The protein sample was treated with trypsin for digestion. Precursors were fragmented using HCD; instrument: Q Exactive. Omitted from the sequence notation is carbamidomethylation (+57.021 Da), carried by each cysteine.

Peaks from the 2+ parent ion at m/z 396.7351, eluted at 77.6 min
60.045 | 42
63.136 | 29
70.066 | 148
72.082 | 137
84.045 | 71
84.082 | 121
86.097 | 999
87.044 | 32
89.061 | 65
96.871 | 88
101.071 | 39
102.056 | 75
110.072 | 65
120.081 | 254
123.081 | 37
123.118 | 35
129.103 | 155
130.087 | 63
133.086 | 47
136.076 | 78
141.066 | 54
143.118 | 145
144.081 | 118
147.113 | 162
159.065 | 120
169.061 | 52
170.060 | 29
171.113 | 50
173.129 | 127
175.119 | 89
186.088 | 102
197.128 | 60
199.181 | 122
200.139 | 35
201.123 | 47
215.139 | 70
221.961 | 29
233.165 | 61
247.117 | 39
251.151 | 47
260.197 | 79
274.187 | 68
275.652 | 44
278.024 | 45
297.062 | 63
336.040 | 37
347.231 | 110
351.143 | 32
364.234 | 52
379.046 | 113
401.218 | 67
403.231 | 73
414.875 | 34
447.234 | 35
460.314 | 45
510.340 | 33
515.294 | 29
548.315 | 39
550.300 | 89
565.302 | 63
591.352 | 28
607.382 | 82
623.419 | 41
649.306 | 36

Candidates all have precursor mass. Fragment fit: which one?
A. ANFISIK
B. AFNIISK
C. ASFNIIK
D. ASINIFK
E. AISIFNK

Answer: A, ANFISIK. Matches among the b and y ions: 6 for A, 3 for B, 2 for C, 1 for D and 1 for E.

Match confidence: 0.98
Ion assignments: S immonium 60.045 | K-NH3 immonium 84.082 | L/I immonium 86.097 | F immonium 120.081 | y1-H2O 129.103 | y1-NH3 130.087 | y1 147.113 | b2-NH3 169.061 | b2 186.088 | y2 260.197 | y3 347.231 | y4 460.314 | y5 607.382